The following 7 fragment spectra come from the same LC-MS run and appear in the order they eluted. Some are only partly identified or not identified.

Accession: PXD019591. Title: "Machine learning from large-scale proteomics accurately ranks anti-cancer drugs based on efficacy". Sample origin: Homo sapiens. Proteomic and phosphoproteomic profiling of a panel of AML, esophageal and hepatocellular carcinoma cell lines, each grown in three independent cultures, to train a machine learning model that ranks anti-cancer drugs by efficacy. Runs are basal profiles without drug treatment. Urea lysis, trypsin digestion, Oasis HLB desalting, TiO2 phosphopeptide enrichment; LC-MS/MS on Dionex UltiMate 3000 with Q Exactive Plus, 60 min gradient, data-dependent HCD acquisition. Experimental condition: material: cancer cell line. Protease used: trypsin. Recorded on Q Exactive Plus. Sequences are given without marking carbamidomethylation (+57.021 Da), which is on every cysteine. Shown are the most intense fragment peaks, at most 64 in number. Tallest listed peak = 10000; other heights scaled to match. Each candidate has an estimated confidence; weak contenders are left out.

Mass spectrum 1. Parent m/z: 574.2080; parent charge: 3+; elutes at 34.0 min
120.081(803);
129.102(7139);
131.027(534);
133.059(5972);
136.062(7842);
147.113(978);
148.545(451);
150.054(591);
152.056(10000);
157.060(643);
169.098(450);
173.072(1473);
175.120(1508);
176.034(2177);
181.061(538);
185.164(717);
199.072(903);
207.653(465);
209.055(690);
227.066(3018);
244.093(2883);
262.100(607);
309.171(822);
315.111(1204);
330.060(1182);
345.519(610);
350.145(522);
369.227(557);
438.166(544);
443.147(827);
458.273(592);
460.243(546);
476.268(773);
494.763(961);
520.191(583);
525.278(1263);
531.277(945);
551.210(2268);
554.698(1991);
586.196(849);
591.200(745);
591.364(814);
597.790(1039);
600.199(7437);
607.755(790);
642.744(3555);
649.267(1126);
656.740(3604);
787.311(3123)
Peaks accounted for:
mz,ion
133.059,y1
262.100,y2
443.147,b8^2
520.191,b10^2
600.199,b11^2
656.740,b12^2
244.093,y2-H2O
438.166,b5-H3PO4
787.311,b8-H3PO4
551.210,b11-H3PO4^2
591.200,b11-H2O^2
607.755,b12-H3PO4^2
315.111,internal PGC
350.145,internal PDH
Putative peptide: GSSHS[+79.9663]PDHPGCLM[+15.9949]EN
Match confidence: favoured, 70%
Other candidates: GSS[+79.9663]HSPDHPGCLM[+15.9949]EN (outside chance, 15%); GS[+79.9663]SHSPDHPGCLM[+15.9949]EN (outside chance, 10%)

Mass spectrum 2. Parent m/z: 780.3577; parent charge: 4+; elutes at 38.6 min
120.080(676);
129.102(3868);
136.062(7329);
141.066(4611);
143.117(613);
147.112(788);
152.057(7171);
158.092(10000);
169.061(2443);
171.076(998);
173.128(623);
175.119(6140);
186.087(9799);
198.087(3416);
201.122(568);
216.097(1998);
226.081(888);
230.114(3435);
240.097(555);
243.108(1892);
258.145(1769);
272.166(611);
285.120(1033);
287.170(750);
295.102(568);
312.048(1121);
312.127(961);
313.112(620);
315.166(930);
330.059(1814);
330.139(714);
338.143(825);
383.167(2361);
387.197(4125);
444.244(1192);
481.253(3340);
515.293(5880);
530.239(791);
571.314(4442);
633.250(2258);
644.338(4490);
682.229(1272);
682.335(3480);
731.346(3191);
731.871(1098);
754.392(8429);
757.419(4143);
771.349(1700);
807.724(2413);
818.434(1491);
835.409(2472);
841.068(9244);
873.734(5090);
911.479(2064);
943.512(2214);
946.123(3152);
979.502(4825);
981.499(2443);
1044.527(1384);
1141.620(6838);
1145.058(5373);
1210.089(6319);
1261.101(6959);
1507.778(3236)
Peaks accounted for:
mz,ion
175.119,y1
387.197,y3
515.293,y4
644.338,y5
757.419,y6
943.512,y8
1141.620,y10
571.314,y10^2
873.734,y23^3
186.087,b2
243.108,b3
330.139,b4
1507.778,y14-H3PO4
754.392,y14-H3PO4^2
818.434,y15-H3PO4^2
979.502,y18-H3PO4^2
1145.058,y21-H3PO4^2
1261.101,y23-H3PO4^2
169.061,b2-NH3
226.081,b3-NH3
312.127,b4-H2O
313.112,b4-NH3
383.167,b5-H2O
158.092,a2
173.128,internal VT-CO
198.087,internal AGS-H2O
201.122,internal VT
216.097,internal AGS
258.145,internal EK
315.166,internal GSAV
338.143,internal EHA
Putative peptide: NAGSAVTMSDEHANKPAES[+79.9663]PTSVLEKPDR
Match confidence: secure, 99%
Other candidates: none close

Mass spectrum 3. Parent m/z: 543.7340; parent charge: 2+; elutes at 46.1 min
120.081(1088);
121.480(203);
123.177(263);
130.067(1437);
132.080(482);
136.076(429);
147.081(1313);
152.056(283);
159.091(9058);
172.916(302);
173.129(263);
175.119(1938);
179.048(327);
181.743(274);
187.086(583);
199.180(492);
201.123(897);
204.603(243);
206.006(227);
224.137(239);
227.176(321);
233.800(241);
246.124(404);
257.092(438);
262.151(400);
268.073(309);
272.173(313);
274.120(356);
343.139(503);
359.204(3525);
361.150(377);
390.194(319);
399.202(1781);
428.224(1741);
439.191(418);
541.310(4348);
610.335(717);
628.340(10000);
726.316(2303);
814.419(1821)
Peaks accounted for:
mz,ion
175.119,y1
262.151,y2
359.204,y3
726.316,y6
361.150,b3
428.224,y4-H3PO4
541.310,y5-H3PO4
628.340,y6-H3PO4
814.419,y7-H3PO4
343.139,b3-H2O
173.129,internal SL-CO
201.123,internal SL
246.124,internal SW-CO
274.120,internal SW
159.091,Imm-W
Putative peptide: SSWSLS[+79.9663]PSR
Match confidence: secure, 99%
Other candidates: none close

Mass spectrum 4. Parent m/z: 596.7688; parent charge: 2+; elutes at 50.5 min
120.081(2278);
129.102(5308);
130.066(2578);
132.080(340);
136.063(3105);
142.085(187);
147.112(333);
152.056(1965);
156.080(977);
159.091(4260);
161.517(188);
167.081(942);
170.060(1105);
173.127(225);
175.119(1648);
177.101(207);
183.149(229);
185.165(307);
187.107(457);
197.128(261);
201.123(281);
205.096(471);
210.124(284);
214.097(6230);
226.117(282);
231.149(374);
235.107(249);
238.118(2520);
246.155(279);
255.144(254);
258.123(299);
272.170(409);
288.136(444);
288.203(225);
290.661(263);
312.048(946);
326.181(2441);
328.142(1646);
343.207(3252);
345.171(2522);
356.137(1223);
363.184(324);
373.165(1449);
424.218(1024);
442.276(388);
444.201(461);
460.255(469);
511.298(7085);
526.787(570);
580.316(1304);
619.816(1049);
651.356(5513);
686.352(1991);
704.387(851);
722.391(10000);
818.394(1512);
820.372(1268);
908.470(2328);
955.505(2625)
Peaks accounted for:
mz,ion
175.119,y1
246.155,y2
343.207,y3
511.298,y5
820.372,y8
373.165,b2
444.201,b3
326.181,y3-NH3
580.316,y6-H3PO4
290.661,y6-H3PO4^2
651.356,y7-H3PO4
722.391,y8-H3PO4
908.470,y9-H3PO4
345.171,a2
258.123,internal WA
159.091,Imm-W
Putative peptide: WWAAS[+79.9663]PAPAR
Match confidence: secure, 99%
Other candidates: none close

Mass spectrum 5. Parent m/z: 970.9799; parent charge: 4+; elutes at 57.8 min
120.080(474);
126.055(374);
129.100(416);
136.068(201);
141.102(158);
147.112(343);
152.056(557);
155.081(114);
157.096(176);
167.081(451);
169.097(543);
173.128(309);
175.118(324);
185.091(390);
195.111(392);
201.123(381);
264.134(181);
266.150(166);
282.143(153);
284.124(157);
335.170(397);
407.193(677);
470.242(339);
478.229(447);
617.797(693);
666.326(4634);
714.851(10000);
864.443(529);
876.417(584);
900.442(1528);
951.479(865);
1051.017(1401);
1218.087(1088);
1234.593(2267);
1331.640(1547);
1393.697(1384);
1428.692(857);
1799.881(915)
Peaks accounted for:
mz,ion
147.112,y1
864.443,y8
951.479,y9
1234.593,y12
617.797,y12^2
1331.640,y13
666.326,y13^2
1428.692,y14
714.851,y14^2
201.123,b2
1393.697,b13
1799.881,b17
900.442,b17^2
1051.017,b20^2
129.100,y1-H2O
1218.087,b24-H2O^2
173.128,a2
141.102,internal PA-CO
155.081,internal PG
157.096,internal SP-CO
167.081,internal SP-H2O
169.097,internal PA
185.091,internal SP
195.111,internal PP
264.134,internal PSP-H2O
266.150,internal PAP
282.143,internal PSP
284.124,internal PAD
407.193,internal PPPD
478.229,internal PPPAD
120.080,Imm-F
Putative peptide: SLSPILPGRHS[+79.9663]PAPPPDPGFPAPSPPPADSPSEGFSLK
Match confidence: uncertain, 55%
Other candidates: SLS[+79.9663]PILPGRHSPAPPPDPGFPAPSPPPADSPSEGFSLK (outside chance, 35%)

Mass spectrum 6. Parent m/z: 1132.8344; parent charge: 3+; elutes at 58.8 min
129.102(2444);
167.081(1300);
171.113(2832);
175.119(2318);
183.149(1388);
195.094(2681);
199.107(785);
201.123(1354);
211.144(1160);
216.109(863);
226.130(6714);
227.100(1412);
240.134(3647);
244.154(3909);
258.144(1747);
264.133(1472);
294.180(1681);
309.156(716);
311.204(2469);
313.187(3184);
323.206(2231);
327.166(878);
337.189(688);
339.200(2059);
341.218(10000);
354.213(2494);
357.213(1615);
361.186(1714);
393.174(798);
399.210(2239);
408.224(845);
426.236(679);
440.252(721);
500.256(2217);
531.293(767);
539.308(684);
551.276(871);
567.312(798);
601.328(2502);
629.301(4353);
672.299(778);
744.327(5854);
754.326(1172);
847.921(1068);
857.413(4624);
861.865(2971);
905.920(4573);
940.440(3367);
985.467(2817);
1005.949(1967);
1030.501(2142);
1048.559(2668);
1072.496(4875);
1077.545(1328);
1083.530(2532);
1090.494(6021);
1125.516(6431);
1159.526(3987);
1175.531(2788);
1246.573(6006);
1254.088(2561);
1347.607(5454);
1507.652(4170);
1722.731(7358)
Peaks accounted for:
mz,ion
175.119,y1
399.210,y3
500.256,y4
629.301,y5
744.327,y6
857.413,y7
985.467,y8
1072.496,y9
1159.526,y10
1246.573,y11
1347.607,y12
1507.652,y13
754.326,y13^2
1722.731,y15
861.865,y15^2
1090.494,y20^2
171.113,b2
201.123,internal LS
240.134,internal SGI-H2O
258.144,internal SGI
Putative peptide: IGTS[+79.9663]TSFDSGIAGLSSISQCTSSSQLDETSHR
Match confidence: outside chance, 25%
Other candidates: IGTSTS[+79.9663]FDSGIAGLSSISQCTSSSQLDETSHR (outside chance, 20%); IGTSTSFDS[+79.9663]GIAGLSSISQCTSSSQLDETSHR (outside chance, 15%); IGTST[+79.9663]SFDSGIAGLSSISQCTSSSQLDETSHR (outside chance, 15%)

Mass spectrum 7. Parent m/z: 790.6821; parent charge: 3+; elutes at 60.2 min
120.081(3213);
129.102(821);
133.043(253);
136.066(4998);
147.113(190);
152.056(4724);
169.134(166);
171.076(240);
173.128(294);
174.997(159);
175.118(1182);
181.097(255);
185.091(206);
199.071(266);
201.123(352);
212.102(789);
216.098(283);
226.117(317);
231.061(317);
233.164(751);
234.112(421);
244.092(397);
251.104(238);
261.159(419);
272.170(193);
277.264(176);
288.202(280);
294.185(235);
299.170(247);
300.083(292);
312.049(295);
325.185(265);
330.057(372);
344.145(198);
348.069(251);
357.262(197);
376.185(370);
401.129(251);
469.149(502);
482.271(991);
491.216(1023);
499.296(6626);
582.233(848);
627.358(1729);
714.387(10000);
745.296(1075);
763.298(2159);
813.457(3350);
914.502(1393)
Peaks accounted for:
mz,ion
175.118,y1
288.202,y2
499.296,y4
627.358,y5
714.387,y6
813.457,y7
914.502,y8
251.104,b2
482.271,y4-NH3
173.128,internal TV-CO
201.123,internal TV
212.102,internal PN
216.098,internal SQ
226.117,internal QP
231.061,internal DD
233.164,internal IF-CO
261.159,internal IF
325.185,internal PNL
344.145,internal LDD
376.185,internal FLD
120.081,Imm-F
133.043,Imm-C(cam)
Putative peptide: YSSCSTIFLDDS[+79.9663]TVSQPNLR
Match confidence: outside chance, 35%
Other candidates: YSSCS[+79.9663]TIFLDDSTVSQPNLR (outside chance, 20%); YSS[+79.9663]CSTIFLDDSTVSQPNLR (outside chance, 15%); YSSCST[+79.9663]IFLDDSTVSQPNLR (outside chance, 15%)